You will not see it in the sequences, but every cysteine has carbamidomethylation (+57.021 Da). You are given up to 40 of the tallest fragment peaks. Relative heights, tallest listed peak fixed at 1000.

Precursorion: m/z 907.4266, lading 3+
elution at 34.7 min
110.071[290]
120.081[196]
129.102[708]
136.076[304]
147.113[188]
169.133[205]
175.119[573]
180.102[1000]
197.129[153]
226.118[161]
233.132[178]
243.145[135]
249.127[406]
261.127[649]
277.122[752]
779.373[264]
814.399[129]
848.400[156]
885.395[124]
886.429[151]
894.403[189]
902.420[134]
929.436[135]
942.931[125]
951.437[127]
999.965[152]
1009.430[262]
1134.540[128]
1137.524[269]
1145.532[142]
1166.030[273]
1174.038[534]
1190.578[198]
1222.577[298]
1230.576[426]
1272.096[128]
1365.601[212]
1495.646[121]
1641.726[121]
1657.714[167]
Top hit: IM(ox)LGGSFVNKYENNKDDNIM(diox)VDR
Posterior probability: 0.85
PTMs: oxidation on M2 and dioxidation on M20 | Elemental formula: C114H182N32O41S2 | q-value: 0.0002 | Observed mass: 2719.258 Da
What each peak is: IM(diox) internal at 277.122 | b2 at 261.127 | y1 at 175.119 | y20++ at 1174.038 | y21++ at 1230.576 | IM(diox)-CO internal at 249.127 | Y immonium at 136.076 | y9 at 1137.524 | y6 at 779.373 | y8 at 1009.430 | y11 at 1365.601 | F immonium at 120.081 | y7 at 894.403 | a2 at 233.132 | y13 at 1657.714 | b2-CH4SO at 197.129 | y16++ at 999.965 | y19++ at 1145.532 | NK internal at 243.145

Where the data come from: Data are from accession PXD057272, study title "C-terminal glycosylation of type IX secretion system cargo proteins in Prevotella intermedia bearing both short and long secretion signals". Derived from Prevotella intermedia ATCC 25611 = DSM 20706. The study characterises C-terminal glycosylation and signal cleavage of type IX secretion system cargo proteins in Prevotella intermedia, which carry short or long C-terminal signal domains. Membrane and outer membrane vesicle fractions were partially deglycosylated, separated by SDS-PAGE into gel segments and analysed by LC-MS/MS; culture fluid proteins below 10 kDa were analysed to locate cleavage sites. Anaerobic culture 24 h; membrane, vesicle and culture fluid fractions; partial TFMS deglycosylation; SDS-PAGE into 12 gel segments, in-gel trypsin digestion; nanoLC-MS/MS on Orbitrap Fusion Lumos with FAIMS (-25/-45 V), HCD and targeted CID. The sample: strain: ATCC 25611; medium: brain-heart infusion and tryptic soy broth with hemin, vitamin K and cysteine; time: 24 h growth. Digestion enzyme: trypsin. The instrument in this experiment was Orbitrap Fusion Lumos.